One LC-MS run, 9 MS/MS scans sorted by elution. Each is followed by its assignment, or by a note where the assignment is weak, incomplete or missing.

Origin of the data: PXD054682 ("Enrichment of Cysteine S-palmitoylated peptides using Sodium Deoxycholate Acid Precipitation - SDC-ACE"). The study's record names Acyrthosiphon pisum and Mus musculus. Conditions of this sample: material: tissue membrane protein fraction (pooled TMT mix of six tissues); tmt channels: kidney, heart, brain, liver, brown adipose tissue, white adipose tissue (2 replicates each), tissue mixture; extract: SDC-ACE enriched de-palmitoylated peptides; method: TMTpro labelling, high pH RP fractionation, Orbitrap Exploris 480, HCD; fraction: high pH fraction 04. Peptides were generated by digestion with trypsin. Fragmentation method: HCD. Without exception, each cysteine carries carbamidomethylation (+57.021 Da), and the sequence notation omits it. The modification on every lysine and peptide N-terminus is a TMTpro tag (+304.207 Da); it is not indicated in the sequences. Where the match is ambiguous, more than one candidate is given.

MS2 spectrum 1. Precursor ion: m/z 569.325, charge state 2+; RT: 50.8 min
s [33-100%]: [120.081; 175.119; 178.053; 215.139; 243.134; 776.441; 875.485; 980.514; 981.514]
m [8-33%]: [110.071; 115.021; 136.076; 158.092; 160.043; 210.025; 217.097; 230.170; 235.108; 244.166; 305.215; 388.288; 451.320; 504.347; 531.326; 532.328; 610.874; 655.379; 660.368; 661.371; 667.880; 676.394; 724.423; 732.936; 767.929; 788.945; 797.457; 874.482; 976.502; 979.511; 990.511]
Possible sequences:
#1 CIANSLR | 60%
Measured neutral mass: 1136.635 Da
Assignments: 175.119: y1, 158.092: y1-NH3, 655.379: y6-H2O, 305.215: whole tag

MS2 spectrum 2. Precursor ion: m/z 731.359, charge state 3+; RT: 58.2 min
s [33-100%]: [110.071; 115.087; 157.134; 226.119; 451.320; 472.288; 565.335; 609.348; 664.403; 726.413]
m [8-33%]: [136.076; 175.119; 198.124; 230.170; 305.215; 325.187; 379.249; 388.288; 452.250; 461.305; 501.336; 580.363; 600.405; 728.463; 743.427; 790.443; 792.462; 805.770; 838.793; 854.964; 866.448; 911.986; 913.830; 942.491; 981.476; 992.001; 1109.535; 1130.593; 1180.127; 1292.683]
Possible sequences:
#1 M(ox)LVQCMQDQEHPSIR | 99%
Theoretical neutral mass: 2191.0509 Da | From protein: Importin-5 (Ipo5, Q8BKC5) | Measured neutral mass: 2191.055 Da
Assignments: 175.119: y1, 472.288: y4, 609.348: y5, 866.448: y7, 981.476: y8, 1109.535: y9, 452.250: b1, 565.335: b2, 664.403: b3, 792.462: b4, 501.336: b2-CH4SO, 600.405: b3-CH4SO, 728.463: b4-CH4SO, 110.071: H immonium, 305.215: whole tag

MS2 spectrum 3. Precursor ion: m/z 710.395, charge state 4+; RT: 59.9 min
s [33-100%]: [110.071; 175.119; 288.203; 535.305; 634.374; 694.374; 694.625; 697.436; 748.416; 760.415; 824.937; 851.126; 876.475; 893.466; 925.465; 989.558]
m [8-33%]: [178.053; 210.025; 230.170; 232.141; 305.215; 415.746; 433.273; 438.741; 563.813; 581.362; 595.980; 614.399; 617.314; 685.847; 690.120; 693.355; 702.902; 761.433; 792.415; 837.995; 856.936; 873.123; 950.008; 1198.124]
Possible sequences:
#1 QQSAAASTDSKPIDASRLDLR | 90%
Theoretical neutral mass: 2837.5492 Da | From protein: Aminoacyl tRNA synthase complex-interacting multifunctional protein 1 (Aimp1, P31230) | Measured neutral mass: 2837.551 Da
Assignments: 175.119: y1, 288.203: y2, 415.746: y7^2, 837.995: y12^2, 989.558: y15^2, 433.273: b1, 851.126: b19^3, 305.215: whole tag
Probable co-eluting peptide: TEVNQIHEDCKDM(ox)GLLVGR, 4+, precursor 710.37. Ions: 232.141: y2, 535.305: b2, 614.399: y6, 634.374: b3, 748.416: b4, 761.433: y7, 876.475: b5

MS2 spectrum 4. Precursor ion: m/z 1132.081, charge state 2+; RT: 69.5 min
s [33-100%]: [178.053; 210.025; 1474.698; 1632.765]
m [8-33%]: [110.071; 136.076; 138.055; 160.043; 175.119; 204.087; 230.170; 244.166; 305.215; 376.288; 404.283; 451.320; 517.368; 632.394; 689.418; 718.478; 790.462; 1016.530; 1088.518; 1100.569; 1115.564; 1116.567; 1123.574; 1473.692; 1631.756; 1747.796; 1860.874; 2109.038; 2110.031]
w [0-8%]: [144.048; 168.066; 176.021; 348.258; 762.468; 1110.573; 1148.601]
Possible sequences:
#1 VLDGTPCTPGTQGLCVAGR | 90%
Theoretical neutral mass: 2262.1421 Da | From protein: ADAMTS-like 5 (Adamtsl5, D3Z689) | Measured neutral mass: 2262.147 Da
Assignments: 175.119: y1, 1115.564: y11, 1473.692: y14, 1631.756: y16, 404.283: b1, 517.368: b2, 632.394: b3, 689.418: b4, 790.462: b5, 1148.601: b8, 376.288: a1, 762.468: a5, 1123.574: precursor-NH3^2, 305.215: whole tag

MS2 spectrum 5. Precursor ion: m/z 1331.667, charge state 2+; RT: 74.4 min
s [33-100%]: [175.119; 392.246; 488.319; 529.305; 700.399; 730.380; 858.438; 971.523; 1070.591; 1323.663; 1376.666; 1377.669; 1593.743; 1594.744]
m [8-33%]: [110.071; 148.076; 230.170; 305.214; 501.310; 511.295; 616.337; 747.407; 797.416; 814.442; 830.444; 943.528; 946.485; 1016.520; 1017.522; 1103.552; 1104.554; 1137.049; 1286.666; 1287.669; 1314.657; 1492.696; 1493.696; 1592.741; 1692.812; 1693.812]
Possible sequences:
#1 SHSNQLVTDCISAMNPDTVLR | 99%
Theoretical neutral mass: 2661.3175 Da | From protein: 3'(2'),5'-bisphosphate nucleotidase 1 (Bpnt1, Q9Z0S1) | Measured neutral mass: 2661.319 Da
Assignments: 175.119: y1, 488.319: y4, 700.399: y6, 814.442: y7, 1016.520: y9, 1103.552: y10, 1376.666: y12, 1592.741: y14, 392.246: b1, 529.305: b2, 616.337: b3, 730.380: b4, 858.438: b5, 971.523: b6, 1070.591: b7, 1286.666: b9, 797.416: y7-NH3, 511.295: b2-H2O, 501.310: a2, 830.444: a5, 943.528: a6, 110.071: H immonium, 305.214: whole tag, 1017.522: y9 iso1, 1104.554: y10 iso1, 1287.669: b9 iso1

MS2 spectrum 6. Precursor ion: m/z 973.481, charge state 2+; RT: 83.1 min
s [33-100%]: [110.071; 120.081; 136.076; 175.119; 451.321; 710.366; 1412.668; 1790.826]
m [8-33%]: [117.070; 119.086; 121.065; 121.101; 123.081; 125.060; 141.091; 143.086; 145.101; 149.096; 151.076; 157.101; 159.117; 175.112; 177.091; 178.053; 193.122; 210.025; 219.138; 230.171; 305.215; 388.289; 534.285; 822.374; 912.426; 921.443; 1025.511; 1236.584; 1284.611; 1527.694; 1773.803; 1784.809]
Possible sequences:
#1 NDGACVISDFGLSMR | 99%
Theoretical neutral mass: 1944.9358 Da | From protein: Bone morphogenetic protein receptor type-2 (Bmpr2, O35607) | Measured neutral mass: 1944.947 Da
Assignments: 175.119: y1, 710.366: y6, 912.426: y8, 1025.511: y9, 1284.611: y11, 1412.668: y13, 1527.694: y14, 534.285: b2, 822.374: b5, 921.443: b6, 1236.584: b9, 120.081: F immonium, 305.215: whole tag

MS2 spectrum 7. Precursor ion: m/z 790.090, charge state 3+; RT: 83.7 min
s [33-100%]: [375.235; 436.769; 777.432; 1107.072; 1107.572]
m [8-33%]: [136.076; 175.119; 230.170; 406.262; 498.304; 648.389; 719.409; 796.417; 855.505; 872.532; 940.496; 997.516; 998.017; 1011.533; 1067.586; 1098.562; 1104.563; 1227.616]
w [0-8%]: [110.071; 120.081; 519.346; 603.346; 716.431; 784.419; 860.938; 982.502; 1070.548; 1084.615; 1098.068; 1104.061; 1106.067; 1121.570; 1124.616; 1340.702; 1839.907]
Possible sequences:
#1 TIEEYAICPDLRIDLSR | 99%
Theoretical neutral mass: 2367.2429 Da | From protein: Phosphoglucomutase-like protein 5 (Pgm5, Q8BZF8) | Measured neutral mass: 2367.248 Da
Assignments: 175.119: y1, 375.235: y3, 603.346: y5, 872.532: y7, 436.769: y7^2, 1084.615: y9, 796.417: y13^2, 860.938: y14^2, 406.262: b1, 519.346: b2, 648.389: b3, 777.432: b4, 940.496: b5, 1011.533: b6, 1124.616: b7, 997.516: b14^2, 855.505: y7-NH3, 1067.586: y9-NH3, 1227.616: y10-NH3, 1340.702: y11-NH3, 784.419: precursor-NH3^3, 498.304: internal-DLRI, 136.076: Y immonium, 998.017: b14^2 iso1

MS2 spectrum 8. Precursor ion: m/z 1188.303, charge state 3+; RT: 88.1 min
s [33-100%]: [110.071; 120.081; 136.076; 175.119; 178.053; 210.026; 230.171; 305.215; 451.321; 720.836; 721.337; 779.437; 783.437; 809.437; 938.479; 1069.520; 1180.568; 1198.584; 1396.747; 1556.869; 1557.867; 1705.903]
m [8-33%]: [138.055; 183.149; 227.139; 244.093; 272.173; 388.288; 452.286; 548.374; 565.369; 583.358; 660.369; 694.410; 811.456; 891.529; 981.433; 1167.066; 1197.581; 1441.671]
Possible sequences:
#1 FLEDEMQNEILIQVPEKDAETPLPR | 99%
Theoretical neutral mass: 3561.8886 Da | From protein: V-type proton ATPase 116 kDa subunit a 4 (Atp6v0a4, Q920R6) | Measured neutral mass: 3561.887 Da
Assignments: 175.119: y1, 272.173: y2, 583.358: y5, 783.437: y7, 1556.869: y11, 452.286: b1, 565.369: b2, 694.410: b3, 809.437: b4, 938.479: b5, 1069.520: b6, 1197.581: b7, 120.081: F immonium, 305.215: whole tag, 1198.584: b7 iso1, 1557.867: y11 iso1

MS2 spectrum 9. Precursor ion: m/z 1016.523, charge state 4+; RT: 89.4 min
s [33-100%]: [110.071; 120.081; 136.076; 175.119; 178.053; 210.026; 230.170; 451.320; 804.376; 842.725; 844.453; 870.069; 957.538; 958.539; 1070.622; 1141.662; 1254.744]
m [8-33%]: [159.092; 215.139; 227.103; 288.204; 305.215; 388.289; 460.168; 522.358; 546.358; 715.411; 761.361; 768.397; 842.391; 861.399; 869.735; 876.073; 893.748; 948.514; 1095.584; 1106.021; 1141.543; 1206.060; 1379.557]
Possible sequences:
#1 SAHLCQPEGIHICDGTEAENTAILALLEEQGLIR | 60%
Measured neutral mass: 4062.063 Da
Assignments: 175.119: y1, 288.204: y2, 715.411: y6, 844.453: y7, 957.538: y8, 1070.622: y9, 1141.662: y10, 1254.744: y11, 110.071: H immonium, 305.215: whole tag, 958.539: y8 iso1